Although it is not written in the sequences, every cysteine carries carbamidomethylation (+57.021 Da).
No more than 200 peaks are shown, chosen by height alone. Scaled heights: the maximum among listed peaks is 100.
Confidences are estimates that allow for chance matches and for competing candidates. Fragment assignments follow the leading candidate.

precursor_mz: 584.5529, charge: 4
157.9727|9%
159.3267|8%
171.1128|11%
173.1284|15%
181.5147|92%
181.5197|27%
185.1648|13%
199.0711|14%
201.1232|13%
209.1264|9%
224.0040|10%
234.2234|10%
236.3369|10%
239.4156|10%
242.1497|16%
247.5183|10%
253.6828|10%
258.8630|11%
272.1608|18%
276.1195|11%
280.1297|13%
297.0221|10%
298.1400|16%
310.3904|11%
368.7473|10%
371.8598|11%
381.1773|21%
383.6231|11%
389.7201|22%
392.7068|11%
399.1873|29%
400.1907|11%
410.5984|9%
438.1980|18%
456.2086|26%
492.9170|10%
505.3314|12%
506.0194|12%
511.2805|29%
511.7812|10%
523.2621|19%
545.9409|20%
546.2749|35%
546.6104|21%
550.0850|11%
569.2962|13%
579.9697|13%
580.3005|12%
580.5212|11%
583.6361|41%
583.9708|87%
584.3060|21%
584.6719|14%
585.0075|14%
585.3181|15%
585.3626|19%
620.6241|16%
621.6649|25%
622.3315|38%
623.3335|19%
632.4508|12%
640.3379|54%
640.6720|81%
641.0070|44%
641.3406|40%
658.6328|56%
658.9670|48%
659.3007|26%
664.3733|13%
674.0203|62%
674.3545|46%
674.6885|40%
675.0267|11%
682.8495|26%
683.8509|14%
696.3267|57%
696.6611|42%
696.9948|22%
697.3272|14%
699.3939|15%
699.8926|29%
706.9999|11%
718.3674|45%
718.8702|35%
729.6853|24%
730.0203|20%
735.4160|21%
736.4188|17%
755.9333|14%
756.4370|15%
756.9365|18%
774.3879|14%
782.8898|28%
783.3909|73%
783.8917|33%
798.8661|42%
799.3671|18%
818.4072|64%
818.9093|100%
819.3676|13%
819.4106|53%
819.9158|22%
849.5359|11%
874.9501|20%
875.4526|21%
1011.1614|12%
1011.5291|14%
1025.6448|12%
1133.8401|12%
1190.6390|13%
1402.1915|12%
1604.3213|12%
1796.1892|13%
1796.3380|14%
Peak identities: 389.7201 [y6(2+)], 511.2805 [y8(2+)], 682.8495 [y11(2+)], 718.3674 [y12(2+)], 782.8898 [y13(2+)], 818.4072 [y14(2+)], 545.9409 [y14(3+)], 874.9501 [y15(2+)], 640.3379 [y17(3+)], 674.0203 [y18(3+)], 199.0711 [b2-18], 298.1400 [b3-18], 399.1873 [b4-18], 456.2086 [b5-18], 569.2962 [b6-18], 272.1608 [TGL internal], 400.1907 [b4-18 iso1], 511.7812 [y8(2+) iso1], 546.2749 [y14(3+) iso1], 546.6104 [y14(3+) iso2], 640.6720 [y17(3+) iso1], 641.0070 [y17(3+) iso2], 641.3406 [y17(3+) iso3], 674.3545 [y18(3+) iso1], 674.6885 [y18(3+) iso2], 675.0267 [y18(3+) iso3], 718.8702 [y12(2+) iso1], 818.9093 [y14(2+) iso1], 819.4106 [y14(2+) iso2], 819.9158 [y14(2+) iso3], 875.4526 [y15(2+) iso1]
Interpretation: ESVTGLLAEADLDKDGRLNYR 90%
Modifications: none
Chemical formula: C99H163N29O36
Calculated monoisotopic mass: 2334.1816 Da
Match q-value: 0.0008
Measured neutral mass: 2334.182 Da

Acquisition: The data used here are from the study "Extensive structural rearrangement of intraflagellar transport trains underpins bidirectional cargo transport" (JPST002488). Organism of origin: Chlamydomonas reinhardtii. Recorded for this sample: strain: CC-4422 (dhc1b-3, mt+); genotype: dhc1b-3 temperature-sensitive dynein-2 heavy chain mutant; material: cilia; treatment: 34 °C for 10 hours, in situ DSSO cross-linking; medium: Tris-acetate-phosphate (TAP); extract: DSSO cross-linked peptides, size exclusion chromatography fraction; fraction: SEC C4. Digestion: trypsin. Tandem mass spectra were obtained on Orbitrap Eclipse.